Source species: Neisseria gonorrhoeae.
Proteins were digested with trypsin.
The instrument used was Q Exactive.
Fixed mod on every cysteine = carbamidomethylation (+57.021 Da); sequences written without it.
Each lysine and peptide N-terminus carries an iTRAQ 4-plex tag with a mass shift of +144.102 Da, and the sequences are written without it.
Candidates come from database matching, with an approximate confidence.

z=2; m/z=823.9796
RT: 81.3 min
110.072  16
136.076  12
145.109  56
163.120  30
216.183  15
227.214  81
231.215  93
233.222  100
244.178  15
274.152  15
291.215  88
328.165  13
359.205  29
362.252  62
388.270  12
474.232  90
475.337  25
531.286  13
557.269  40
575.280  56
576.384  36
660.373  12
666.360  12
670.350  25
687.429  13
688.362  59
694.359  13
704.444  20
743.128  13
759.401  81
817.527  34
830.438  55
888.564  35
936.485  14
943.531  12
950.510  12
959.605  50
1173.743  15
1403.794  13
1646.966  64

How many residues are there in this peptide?
Length: 13 residues.

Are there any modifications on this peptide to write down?
Nope.

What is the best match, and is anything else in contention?
VDDTLAALQTLAK, probability 99%

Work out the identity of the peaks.
291.22 = y(1), 362.25 = y(2), 475.34 = y(3), 576.38 = y(4), 704.44 = y(5), 817.53 = y(6), 888.56 = y(7), 959.61 = y(8), 1173.74 = y(10), 1403.79 = y(12), 244.18 = b(1), 359.21 = b(2), 474.23 = b(3), 575.28 = b(4), 688.36 = b(5), 759.40 = b(6), 830.44 = b(7), 943.53 = b(8), 557.27 = b(4)-H2O, 670.35 = b(5)-H2O, 216.18 = a(1), 660.37 = a(5), 1646.97 = parent, 145.11 = tag ion

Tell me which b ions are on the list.
b1, b2, b3, b4, b5, b6, b7 and b8.